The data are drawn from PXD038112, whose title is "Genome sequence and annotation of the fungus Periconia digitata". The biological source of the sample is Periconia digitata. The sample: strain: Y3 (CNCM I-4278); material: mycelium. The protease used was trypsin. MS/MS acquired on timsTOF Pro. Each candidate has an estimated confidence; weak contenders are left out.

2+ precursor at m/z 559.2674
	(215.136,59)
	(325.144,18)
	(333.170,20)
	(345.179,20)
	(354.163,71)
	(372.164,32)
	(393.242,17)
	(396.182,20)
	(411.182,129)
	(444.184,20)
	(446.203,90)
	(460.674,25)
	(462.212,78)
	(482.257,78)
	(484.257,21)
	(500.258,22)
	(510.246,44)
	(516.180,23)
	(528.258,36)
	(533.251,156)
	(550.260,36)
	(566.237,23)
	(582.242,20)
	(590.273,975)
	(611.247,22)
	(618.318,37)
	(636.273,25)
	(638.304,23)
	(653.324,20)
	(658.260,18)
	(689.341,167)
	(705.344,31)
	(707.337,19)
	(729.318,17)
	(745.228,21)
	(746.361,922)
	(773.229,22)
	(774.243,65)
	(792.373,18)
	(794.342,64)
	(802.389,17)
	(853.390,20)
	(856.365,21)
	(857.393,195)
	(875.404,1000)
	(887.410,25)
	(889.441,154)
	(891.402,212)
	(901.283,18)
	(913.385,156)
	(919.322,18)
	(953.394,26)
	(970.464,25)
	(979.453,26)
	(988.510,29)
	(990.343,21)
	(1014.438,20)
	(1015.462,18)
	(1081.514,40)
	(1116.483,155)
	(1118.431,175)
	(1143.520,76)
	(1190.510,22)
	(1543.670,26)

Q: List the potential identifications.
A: EIEGVGAEGEK
Conf.: 99%

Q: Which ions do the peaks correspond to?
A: a2 (215.136), y3 (333.170), y7 2+ (345.179), b3-H2O (354.163), b4-H2O (411.182), y4 (462.212), b5-H2O (510.246), b5 (528.258), y5 (533.251), p-H2O 2+ (550.260), y6 (590.273), b7-H2O (638.304), y7 (689.341), y8 (746.361), y9-H2O (857.393), y9 (875.404), y10-H2O (970.464)

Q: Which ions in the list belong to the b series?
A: b5.

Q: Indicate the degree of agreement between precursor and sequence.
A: The calculated m/z is 559.2722, so the error is -8.6 ppm.

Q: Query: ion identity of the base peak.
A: Peak at m/z 875.404, assigned y9: the last 9 residues (EGVGAEGEK), charge 1+.

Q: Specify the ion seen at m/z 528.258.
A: m/z 528.258 is identified as b5, representing the first 5 residues (EIEGV), charge 1+.